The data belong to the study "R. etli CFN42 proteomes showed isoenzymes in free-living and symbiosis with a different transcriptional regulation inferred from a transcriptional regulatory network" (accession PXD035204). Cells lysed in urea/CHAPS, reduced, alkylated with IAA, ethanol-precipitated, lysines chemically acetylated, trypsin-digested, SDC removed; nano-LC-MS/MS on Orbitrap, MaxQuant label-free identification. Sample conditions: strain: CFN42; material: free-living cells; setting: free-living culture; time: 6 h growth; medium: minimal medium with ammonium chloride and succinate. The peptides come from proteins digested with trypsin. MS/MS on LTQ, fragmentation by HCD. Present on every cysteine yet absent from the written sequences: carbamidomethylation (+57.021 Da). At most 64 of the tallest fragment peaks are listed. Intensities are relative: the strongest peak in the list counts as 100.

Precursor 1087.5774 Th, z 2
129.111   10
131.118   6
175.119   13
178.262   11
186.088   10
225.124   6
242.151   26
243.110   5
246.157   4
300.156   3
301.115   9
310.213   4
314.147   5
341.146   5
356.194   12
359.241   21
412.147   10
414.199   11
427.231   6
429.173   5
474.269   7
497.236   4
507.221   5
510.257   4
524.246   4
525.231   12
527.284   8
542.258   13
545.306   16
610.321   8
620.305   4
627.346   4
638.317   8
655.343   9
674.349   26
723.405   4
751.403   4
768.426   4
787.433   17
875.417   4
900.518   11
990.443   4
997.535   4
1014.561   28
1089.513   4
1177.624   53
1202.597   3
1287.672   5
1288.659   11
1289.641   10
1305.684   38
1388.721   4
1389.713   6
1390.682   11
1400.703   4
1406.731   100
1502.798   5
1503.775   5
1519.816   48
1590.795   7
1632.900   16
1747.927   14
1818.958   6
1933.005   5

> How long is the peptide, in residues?
Residue count: 19.

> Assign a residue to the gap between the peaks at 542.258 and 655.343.
Here the gap is 113.085, a match for leucine or isoleucine (L/I) with its residue mass of 113.084.

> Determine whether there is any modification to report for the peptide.
No.

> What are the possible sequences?
LQNADLLTQYNLIEADLAR - 99%

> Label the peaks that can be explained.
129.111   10 [?]
131.118   6 [?]
175.119   13 [y1]
178.262   11 [?]
186.088   10 [internal NA]
225.124   6 [b2-NH3]
242.151   26 [b2]
243.110   5 [internal QN]
246.157   4 [y2]
300.156   3 [internal ADL]
301.115   9 [internal NAD]
310.213   4 [?]
314.147   5 [internal QNA]
341.146   5 [?]
356.194   12 [b3]
359.241   21 [y3]
412.147   10 [?]
414.199   11 [internal NADL]
427.231   6 [b4]
429.173   5 [internal QNAD]
474.269   7 [y4]
497.236   4 [?]
507.221   5 [internal TQYN]
510.257   4 [?]
524.246   4 [b5-H2O]
525.231   12 [b5-NH3]
527.284   8 [?]
542.258   13 [b5]
545.306   16 [y5]
610.321   8 [?]
620.305   4 [?]
627.346   4 [a6]
638.317   8 [b6-NH3]
655.343   9 [b6]
674.349   26 [y6]
723.405   4 [?]
751.403   4 [b7-NH3]
768.426   4 [b7]
787.433   17 [y7]
875.417   4 [?]
900.518   11 [y8]
990.443   4 [?]
997.535   4 [b9]
1014.561   28 [y9]
1089.513   4 [?]
1177.624   53 [y10]
1202.597   3 [?]
1287.672   5 [y11-H2O]
1288.659   11 [y11-NH3]
1289.641   10 [?]
1305.684   38 [y11]
1388.721   4 [y12-H2O]
1389.713   6 [y12-NH3]
1390.682   11 [?]
1400.703   4 [?]
1406.731   100 [y12]
1502.798   5 [y13-NH3]
1503.775   5 [?]
1519.816   48 [y13]
1590.795   7 [?]
1632.900   16 [y14]
1747.927   14 [y15]
1818.958   6 [y16]
1933.005   5 [y17]

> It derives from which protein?
Sarcosine dehydrogenase protein (RHE_PE00084, Q2K078), residues 705 to 723.